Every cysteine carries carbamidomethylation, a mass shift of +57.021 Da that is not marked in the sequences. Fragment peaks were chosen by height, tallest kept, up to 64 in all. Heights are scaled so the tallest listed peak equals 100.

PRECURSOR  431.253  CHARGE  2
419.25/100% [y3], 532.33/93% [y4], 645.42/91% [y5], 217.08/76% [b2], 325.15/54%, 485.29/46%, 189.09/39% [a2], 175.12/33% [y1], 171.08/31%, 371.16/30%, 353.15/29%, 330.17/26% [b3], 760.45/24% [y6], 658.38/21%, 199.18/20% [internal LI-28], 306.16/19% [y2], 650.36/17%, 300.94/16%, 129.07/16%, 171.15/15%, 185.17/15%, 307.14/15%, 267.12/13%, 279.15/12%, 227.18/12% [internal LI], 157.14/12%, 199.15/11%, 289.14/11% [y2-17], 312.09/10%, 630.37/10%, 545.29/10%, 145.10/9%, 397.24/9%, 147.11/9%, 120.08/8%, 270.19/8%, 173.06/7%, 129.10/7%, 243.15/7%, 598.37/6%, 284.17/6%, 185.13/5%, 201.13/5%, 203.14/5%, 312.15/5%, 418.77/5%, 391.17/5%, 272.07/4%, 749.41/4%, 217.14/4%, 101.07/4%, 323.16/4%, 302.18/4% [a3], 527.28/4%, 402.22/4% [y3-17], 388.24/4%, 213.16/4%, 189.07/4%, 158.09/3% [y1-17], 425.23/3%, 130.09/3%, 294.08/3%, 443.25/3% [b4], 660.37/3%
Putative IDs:
  TDLIIMR | firm
Modifications: none
Matched intensity: 51%
Bond coverage: 6 of 6
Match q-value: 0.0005
Taxon: Carnobacterium maltaromaticum
Neutral mass: 860.491 Da

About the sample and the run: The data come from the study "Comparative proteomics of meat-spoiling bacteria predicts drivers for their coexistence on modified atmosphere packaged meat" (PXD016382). Recorded for this sample: material: bacterial cells; medium: meat simulation medium; time: exponential growth phase. Protease used: trypsin. The spectra come from Q Exactive HF-X, and fragmentation was by HCD.